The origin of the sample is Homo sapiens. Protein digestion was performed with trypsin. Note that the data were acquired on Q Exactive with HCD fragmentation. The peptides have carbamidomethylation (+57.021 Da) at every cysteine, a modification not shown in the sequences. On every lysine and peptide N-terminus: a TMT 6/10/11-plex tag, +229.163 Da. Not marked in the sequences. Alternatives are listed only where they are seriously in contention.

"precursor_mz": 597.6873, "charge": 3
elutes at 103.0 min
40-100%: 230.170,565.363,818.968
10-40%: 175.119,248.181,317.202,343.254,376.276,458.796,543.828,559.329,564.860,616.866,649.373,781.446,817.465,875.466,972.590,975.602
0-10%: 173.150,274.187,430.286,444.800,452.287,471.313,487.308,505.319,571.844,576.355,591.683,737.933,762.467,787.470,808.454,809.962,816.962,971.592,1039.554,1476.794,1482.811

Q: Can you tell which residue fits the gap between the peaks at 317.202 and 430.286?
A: Here the gap is 113.084, a match for leucine or isoleucine (L/I) with its residue mass of 113.084.

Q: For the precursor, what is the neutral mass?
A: Take the m/z, subtract 1.00728, multiply what remains by 3, and you get 1790.040 Da.

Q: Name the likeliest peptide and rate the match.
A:
* SLEKPEGSEK 0.99

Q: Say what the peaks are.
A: 376.276 (y1) | 505.319 (y2) | 649.373 (y4) | 875.466 (y6) | 616.866 (y7(2+)) | 737.933 (y9(2+)) | 317.202 (b1) | 430.286 (b2) | 559.329 (b3) | 458.796 (b4(2+)) | 571.844 (b6(2+)) | 487.308 (y2-H2O) | 591.683 (precursor-H2O(3+)) | 230.170 (intact tag)

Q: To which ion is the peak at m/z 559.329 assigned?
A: The ion at m/z 559.329 is b3, corresponding to the first 3 residues (SLE), charge 1+.

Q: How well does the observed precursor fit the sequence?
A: Calculated m/z: 597.6871; error: +0.4 ppm.

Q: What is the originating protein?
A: PHD finger protein 3 (PHF3, Q92576), residues 1084 to 1093.